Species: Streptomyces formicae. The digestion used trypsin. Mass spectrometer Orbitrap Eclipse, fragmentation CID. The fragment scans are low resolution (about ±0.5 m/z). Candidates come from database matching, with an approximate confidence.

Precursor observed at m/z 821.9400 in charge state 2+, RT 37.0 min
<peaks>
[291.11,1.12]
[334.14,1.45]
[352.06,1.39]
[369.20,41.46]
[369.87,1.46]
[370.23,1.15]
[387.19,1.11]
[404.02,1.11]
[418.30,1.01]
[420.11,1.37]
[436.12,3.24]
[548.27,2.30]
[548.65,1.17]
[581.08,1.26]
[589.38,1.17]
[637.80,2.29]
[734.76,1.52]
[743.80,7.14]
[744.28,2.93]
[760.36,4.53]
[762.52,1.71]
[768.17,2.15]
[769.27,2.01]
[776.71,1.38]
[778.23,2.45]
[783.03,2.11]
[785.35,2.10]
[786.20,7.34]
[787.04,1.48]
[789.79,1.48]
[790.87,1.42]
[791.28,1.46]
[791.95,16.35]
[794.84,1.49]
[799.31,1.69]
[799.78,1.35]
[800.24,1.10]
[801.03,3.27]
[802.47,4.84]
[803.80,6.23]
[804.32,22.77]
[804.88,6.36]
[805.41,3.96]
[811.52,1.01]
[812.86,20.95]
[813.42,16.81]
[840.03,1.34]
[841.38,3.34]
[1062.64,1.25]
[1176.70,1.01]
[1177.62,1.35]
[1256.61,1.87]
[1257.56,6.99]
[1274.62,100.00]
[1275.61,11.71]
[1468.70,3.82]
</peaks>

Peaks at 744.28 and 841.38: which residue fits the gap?
Observed 97.10, residue mass 97.05, matched to proline (P).

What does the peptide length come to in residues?
Number of residues: 12.

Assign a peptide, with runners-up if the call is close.
1. [+304.2071]-IGNGRPYPDHGR [0.99]

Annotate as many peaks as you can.
369.20 (y3) | 744.28 (y6) | 841.38 (y7) | 802.47 (b5) | 1274.62 (b9) | 637.80 (b9^2) | 1468.70 (b11) | 785.35 (b5-17) | 1257.56 (b9-17) | 812.86 (prec-18^2) | 1275.61 (b9 iso1)

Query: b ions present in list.
b5, b9 and b11.

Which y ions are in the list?
y3, y6 and y7.

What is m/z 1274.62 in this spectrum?
m/z 1274.62 represents b9, namely the first 9 residues (IGNGRPYPD), charge 1+.